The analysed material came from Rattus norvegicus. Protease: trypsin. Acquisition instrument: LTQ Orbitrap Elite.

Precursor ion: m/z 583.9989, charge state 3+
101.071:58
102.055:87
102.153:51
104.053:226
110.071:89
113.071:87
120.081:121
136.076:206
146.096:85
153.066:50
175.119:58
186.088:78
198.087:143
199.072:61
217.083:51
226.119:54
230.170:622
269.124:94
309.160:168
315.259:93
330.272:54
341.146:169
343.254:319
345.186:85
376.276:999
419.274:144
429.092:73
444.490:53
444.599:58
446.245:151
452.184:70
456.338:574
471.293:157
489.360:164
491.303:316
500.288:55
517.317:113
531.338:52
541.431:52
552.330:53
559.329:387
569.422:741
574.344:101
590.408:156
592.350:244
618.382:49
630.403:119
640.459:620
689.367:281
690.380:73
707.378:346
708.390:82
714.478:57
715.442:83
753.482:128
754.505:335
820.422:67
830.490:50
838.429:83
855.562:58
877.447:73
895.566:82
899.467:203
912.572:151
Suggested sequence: (tmt)-ILIANTGMDTDK(tmt) [very high, 99%]
Modifications: a TMT 6/10/11-plex tag on the N-terminus and a TMT 6/10/11-plex tag on K12
Monoisotopic mass: 1748.9748 Da
Precursor mass error: +0.0 ppm
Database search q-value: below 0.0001
Residues the ladder does not order: T6-G7
Ions assigned:
376.276  y1
491.303  y2
592.350  y3
707.378  y4
343.254  b1
456.338  b2
569.422  b3
640.459  b4
754.505  b5
912.572  b7
574.344  y3-H2O
689.367  y4-H2O
345.186  y4-H2O²⁺
315.259  a1
541.431  a3
186.088  int AN
199.072  int DT-H2O
217.083  int DT
104.053  immonium M
230.170  whole tag